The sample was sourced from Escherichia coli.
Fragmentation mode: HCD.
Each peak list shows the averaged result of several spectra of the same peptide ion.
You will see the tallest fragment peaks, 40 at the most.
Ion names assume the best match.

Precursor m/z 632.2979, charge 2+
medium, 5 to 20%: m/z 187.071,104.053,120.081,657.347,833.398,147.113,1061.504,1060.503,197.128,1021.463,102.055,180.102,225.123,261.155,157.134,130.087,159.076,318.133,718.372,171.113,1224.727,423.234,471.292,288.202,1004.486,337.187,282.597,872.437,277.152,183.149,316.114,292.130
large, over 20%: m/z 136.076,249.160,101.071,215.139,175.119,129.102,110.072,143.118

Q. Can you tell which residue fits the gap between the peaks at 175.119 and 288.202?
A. Taking the difference yields 113.083, in agreement with leucine or isoleucine (L/I), residue mass 113.084.

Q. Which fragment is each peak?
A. 175.119 y1, 288.202 y2, 718.372 y6, 833.398 y7, 1021.463 y9, 225.123 b2-H2O, 102.055 a1, 215.139 a2, 104.053 immonium M

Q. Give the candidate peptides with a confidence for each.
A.
- ELGMDSDEVLR [0.99]

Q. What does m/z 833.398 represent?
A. m/z 833.398 represents y7, namely the last 7 residues (DSDEVLR), charge 1+.

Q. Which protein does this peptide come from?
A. Uncharacterized protein YbdM (ybdM, P77174), residues 176 to 186.

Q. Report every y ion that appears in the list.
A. y1, y2, y6, y7 and y9.